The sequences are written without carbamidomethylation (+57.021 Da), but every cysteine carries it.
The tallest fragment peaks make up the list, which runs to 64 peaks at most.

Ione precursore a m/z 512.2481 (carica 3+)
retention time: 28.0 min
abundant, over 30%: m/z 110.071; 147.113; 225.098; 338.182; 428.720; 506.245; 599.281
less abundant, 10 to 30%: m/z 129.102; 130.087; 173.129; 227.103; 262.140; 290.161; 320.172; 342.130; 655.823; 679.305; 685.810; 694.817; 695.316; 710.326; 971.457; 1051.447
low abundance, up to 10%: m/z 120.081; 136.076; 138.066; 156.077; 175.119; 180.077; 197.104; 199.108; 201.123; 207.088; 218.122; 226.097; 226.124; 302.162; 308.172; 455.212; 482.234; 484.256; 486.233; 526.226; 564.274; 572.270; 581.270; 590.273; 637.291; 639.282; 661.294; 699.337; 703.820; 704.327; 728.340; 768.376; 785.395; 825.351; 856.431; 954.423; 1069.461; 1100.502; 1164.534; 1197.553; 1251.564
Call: HSLPEDAGRYFDK (very high, 99%)
Modified residues: none | Elemental formula: C68H99N19O22 | Calculated monoisotopic mass: 1533.7212 Da | Share of listed intensity explained: 82% | Bond coverage: 10 of 12 | Measured neutral mass: 1533.722 Da | Order taken from the database: G8-R9, Y10-F11
Ion assignments: imm. H 110.071, imm. F 120.081, y1-H2O 129.102, y1-NH3 130.087, imm. Y 136.076, y1 147.113, int(SL-CO) 173.129, a2 197.104, int(PE-CO) 199.108, int(SL) 201.123, b2-H2O 207.088, b4++ 218.122, b2 225.098, int(PE) 227.103, y2 262.140, b3-H2O 320.172, b3 338.182, int(PED) 342.130, y7++ 428.720, int(LPED) 455.212, b9++ 482.234, y8++ 486.233, parent-H2O+++ 506.245, b5 564.274, y4 572.270, y10-H2O++ 590.273, y10++ 599.281, y11++ 655.823, b6-H2O 661.294, b6 679.305, b12-H2O++ 685.810, b12++ 694.817, b12++ isotope 695.316, y12++ 699.337, y6 785.395, y7 856.431, y8-NH3 954.423, y8 971.457, y9 1100.502, y10 1197.553

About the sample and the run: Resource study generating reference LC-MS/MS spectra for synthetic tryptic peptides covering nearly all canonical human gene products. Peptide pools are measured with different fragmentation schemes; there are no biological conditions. Sample conditions: run type: standard. MS/MS fragmentation: HCD. The sample consists of synthetic peptides.